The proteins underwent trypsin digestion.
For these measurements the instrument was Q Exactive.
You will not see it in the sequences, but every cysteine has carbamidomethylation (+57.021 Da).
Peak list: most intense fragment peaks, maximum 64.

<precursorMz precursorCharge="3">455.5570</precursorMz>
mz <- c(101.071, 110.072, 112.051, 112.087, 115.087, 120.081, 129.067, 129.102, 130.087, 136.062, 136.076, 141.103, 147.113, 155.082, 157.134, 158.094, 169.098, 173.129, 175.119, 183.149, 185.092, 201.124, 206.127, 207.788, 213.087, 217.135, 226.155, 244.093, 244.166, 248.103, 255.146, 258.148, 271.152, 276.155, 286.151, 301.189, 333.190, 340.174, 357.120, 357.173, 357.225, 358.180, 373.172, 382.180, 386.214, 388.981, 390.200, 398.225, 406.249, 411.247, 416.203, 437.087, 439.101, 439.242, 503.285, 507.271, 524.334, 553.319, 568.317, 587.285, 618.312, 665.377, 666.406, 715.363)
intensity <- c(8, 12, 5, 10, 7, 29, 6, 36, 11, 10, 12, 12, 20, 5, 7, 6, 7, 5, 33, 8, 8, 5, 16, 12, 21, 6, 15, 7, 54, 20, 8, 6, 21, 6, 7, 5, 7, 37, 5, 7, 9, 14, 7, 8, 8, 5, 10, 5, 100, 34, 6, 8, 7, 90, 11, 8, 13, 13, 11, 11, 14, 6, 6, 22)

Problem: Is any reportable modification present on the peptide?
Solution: Yes, record phosphorylation on S3.

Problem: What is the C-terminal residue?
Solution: K, lysine.

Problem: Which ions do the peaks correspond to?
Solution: y1 +K = 147.113; y2 +E = 276.155; y3 +N = 390.200; y4 +L = 503.285; y5 +D = 618.312; y6 +P = 715.363; y6^2+ = 358.180; b2 +RN = 271.152; y1-18 = 129.102; y1-17 = 130.087; y2-18 = 258.148; y3-17 = 373.172; b3-98 = 340.174; b4-98 = 439.242; immonium R-17 = 112.087

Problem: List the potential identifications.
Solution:
1. RNS(ph)VIPDLNEK: 99%

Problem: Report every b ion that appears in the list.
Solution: b2.